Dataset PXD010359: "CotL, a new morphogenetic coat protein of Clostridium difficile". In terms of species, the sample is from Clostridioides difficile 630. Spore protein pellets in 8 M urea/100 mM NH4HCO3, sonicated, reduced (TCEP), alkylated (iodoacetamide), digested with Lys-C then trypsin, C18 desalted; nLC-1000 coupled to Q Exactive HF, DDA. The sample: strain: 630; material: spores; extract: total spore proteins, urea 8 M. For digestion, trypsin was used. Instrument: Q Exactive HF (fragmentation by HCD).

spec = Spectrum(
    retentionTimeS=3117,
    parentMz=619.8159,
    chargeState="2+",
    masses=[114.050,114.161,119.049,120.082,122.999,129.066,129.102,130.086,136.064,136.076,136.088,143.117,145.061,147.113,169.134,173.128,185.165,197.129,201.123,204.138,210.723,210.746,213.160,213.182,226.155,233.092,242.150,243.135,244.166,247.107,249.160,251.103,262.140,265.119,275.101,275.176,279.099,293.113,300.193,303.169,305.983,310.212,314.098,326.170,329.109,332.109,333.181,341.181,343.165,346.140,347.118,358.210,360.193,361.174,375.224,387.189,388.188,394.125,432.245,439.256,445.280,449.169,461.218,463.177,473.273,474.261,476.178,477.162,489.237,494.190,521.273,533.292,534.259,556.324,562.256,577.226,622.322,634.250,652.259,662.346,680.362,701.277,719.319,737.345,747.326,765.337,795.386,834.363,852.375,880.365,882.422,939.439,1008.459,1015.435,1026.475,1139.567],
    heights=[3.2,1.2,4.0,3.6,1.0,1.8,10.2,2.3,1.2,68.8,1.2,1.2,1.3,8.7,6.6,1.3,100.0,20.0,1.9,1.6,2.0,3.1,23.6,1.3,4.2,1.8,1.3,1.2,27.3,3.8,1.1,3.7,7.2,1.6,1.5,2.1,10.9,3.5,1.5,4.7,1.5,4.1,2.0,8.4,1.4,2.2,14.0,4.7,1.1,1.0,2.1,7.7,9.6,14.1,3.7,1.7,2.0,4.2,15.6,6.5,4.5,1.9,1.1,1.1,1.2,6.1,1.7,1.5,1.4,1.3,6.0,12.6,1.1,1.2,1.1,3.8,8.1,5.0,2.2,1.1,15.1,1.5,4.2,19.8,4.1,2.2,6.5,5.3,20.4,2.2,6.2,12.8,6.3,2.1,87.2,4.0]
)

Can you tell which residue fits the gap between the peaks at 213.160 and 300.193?
The spacing comes out at 87.033. That corresponds to serine (S), residue mass 87.032.

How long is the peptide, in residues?
The peptide is 12 residues long.

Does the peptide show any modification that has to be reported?
The answer is no.

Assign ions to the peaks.
185.165 -> a2; 1026.475 -> y10; 213.160 -> b2; 432.245 -> y4; 680.362 -> y6; 939.439 -> y9; 533.292 -> y5; 129.102 -> y1-18; 147.113 -> y1; 262.140 -> y2; 795.386 -> y7; 1008.459 -> y10-18; 882.422 -> y8; 1139.567 -> y11; 375.224 -> y3; 120.082 -> imm(F); 130.086 -> y1-17; 347.118 -> internal SGSD; 201.123 -> internal IS; 387.189 -> internal TGLD; 300.193 -> b3; 145.061 -> internal SG; 173.128 -> internal IS-28; 461.218 -> y9-18^2; 662.346 -> y6-18

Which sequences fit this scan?
VISGSDFTGLDK (confidence 0.99)

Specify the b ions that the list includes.
b2 and b3.

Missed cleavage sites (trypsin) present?
No.